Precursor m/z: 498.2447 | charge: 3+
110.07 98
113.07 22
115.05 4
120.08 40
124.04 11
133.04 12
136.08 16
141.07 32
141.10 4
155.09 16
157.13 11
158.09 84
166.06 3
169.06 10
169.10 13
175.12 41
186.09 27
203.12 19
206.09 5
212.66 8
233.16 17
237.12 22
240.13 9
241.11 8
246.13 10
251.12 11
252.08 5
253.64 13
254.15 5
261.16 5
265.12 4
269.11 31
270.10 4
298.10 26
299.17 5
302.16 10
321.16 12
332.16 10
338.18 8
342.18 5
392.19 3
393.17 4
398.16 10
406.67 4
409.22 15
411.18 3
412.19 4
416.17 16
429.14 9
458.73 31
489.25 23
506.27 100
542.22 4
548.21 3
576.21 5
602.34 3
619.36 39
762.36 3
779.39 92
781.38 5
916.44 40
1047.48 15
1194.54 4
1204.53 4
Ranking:
#1 NAIFMHC(cam)LPAYR | 0.99
Molecular formula: C67H101N19O16S2 | Bond coverage: 10 of 11 | Measured neutral mass: 1491.712 Da | Order taken from the database: N1-A2
Annotated peaks: 110.07 is Imm-H, 120.08 is Imm-F, 133.04 is Imm-C(cam), 136.08 is Imm-Y, 141.10 is int. PA-28, 158.09 is a2, 169.06 is b2-17, 169.10 is int. PA, 175.12 is y1, 186.09 is b2, 233.16 is int. IF-28, 241.11 is int. MH-28, 253.64 is y4^2, 261.16 is int. IF, 269.11 is int. MH, 298.10 is int. HC(cam), 299.17 is b3, 321.16 is y2-17, 332.16 is int. PAY, 338.18 is y2, 392.19 is y3-17, 409.22 is y3, 411.18 is int. HC(cam)L, 416.17 is int. FMH, 429.14 is int. MHC(cam), 458.73 is y7^2, 489.25 is y4-17, 506.27 is y4, 542.22 is int. MHC(cam)L, 576.21 is int. FMHC(cam), 619.36 is y5, 762.36 is y6-17, 779.39 is y6, 916.44 is y7, 1047.48 is y8, 1194.54 is y9

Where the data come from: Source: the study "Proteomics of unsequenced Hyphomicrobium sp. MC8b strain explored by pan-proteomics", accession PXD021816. Sampled organism(s): Hyphomicrobium sp. MC8b. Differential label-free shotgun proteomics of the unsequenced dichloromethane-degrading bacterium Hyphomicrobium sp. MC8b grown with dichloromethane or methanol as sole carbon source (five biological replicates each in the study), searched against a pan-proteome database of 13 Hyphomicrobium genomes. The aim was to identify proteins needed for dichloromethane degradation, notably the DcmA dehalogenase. The sample: strain: MC8b; material: cells; medium: mineral minimal medium; time: exponential phase; genome: PRJEB40967. The proteins underwent trypsin digestion. Tandem mass spectra were obtained on Q Exactive HF.